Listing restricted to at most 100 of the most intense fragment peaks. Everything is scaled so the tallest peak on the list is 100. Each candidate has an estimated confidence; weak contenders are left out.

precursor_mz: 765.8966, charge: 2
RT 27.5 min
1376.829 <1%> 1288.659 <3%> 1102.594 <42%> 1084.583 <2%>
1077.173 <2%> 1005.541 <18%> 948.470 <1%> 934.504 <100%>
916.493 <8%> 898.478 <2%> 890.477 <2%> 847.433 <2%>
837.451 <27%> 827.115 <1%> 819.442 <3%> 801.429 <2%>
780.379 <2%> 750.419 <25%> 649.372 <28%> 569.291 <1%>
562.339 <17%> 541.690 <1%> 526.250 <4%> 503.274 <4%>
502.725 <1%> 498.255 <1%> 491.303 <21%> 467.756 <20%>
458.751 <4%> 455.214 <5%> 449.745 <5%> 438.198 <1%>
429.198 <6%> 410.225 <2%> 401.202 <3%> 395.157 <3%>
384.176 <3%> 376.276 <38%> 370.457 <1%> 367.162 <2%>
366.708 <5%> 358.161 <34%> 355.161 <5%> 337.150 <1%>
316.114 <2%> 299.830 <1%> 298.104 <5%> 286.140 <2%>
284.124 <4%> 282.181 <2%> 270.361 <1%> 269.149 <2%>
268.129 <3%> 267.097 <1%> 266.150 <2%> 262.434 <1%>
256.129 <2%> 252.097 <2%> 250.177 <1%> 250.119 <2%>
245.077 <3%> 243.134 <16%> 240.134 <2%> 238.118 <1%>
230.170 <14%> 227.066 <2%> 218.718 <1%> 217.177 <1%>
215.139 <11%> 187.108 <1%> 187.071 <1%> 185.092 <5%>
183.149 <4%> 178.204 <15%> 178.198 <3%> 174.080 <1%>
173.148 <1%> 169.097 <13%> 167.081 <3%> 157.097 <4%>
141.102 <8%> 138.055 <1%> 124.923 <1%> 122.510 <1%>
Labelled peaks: 376.276 y1+ +K[TMT6plex]; 491.303 y2+ +D; 562.339 y3+ +A; 649.372 y4+ +S; 750.419 y5+ +T; 837.451 y6+ +S; 934.504 y7+ +P; 467.756 y7++; 1005.541 y8+ +A; 503.274 y8++; 1102.594 y9+ +P; 1288.659 y11+ +DA; 243.134 b2+ +IE; 358.161 b3+ +D; 429.198 b4+ +A; 526.250 b5+ +P; 819.442 y6-H2O+; 410.225 y6-H2O++; 916.493 y7-H2O+; 458.751 y7-H2O++; 1084.583 y9-H2O+; 215.139 a2+; 401.202 a4+; 498.255 a5+; 141.102 AP-CO internal; 157.097 PS-CO internal; 167.081 PS-H2O internal; 169.097 AP internal; 185.092 PS internal; 187.071 DA internal; 227.066 ED-H2O internal; 238.118 APS-H2O internal; 240.134 APA internal; 245.077 ED internal; 256.129 APS internal; 266.150 PAP internal; 268.129 PST-H2O internal; 284.124 DAP internal; 286.140 PST internal; 298.104 EDA-H2O internal; 316.114 EDA internal; 355.161 DAPA internal; 230.170 intact tag
Call: IEDAPAPSTSADK[TMT6plex] - almost certain, 99%
Mods: a TMT 6/10/11-plex tag on K13
Molecular formula: C62[13C]4H108N15[15N]O25
Monoisotopic mass: 1529.7776 Da
Precursor error: +0.7 ppm
Share of listed intensity explained: 85%
Protein's organism: Mus musculus
Measured neutral mass: 1529.779 Da
Order not shown by the fragments: I1-E2

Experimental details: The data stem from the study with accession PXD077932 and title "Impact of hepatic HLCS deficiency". Species: Mus musculus. Sample details: run type: fraction series; material: liver; genotype: Hlcs floxed; time: 24 h fasted; tmt mix: eGFP-injected control and iCre-injected Hlcs liver knockout; fraction: 16. The digest was prepared with trypsin. Fragmentation: HCD; instrument: Orbitrap Fusion Lumos.